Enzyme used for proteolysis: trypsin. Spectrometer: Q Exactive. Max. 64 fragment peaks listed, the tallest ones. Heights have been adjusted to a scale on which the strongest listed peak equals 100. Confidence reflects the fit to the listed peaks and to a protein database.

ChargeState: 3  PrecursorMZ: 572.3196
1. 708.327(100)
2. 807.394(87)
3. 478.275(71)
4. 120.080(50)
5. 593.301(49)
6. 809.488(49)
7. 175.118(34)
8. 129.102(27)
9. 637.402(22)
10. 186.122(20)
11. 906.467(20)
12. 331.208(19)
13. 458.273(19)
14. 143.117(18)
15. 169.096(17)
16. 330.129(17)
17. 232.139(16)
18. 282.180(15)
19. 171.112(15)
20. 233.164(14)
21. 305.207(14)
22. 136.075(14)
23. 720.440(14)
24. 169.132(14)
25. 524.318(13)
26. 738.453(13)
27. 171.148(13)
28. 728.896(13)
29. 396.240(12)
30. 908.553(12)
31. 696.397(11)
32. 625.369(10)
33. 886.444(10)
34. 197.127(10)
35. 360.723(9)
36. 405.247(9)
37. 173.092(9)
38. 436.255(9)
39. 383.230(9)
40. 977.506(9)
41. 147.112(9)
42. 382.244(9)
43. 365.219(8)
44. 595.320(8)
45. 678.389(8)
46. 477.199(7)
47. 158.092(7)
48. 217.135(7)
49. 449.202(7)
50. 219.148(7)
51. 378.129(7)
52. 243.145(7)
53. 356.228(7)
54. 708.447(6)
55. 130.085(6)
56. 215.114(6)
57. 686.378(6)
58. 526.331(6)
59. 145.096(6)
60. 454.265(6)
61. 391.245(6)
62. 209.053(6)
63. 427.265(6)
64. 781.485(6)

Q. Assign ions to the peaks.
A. y1 +R 175.12 | y2 +G 232.14 | y3 +V 331.21 | y4 +F 478.28 | y5 +D 593.30 | y6 +D 708.33 | y7 +V 807.39 | y8 +V 906.47 | y9 +A 977.51 | b2 +LG 171.11 | b4 +GK 356.23 | b6 +PA 524.32 | b7 +I 637.40 | b8 +T 738.45 | b9 +A 809.49 | b9 2+ 405.25 | b10 +V 908.55 | y1-NH3 158.09 | y2-NH3 215.11 | b5-NH3 436.26 | b8-H2O 720.44 | b8-H2O 2+ 360.72 | b9-H2O 2+ 396.24 | a2 143.12 | a9 781.49 | int TA-CO 145.10 | int PA 169.10 | int TA 173.09 | int GK 186.12 | int GGK 243.15 | int PAI 282.18 | int VDD 330.13 | int DDF 378.13 | int PAIT 383.23 | int PAITA 454.27 | int VDDF 477.20 | imm(F) 120.08

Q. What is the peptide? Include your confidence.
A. LGGKPAITAVVDDFVGR
Posterior probability: 99%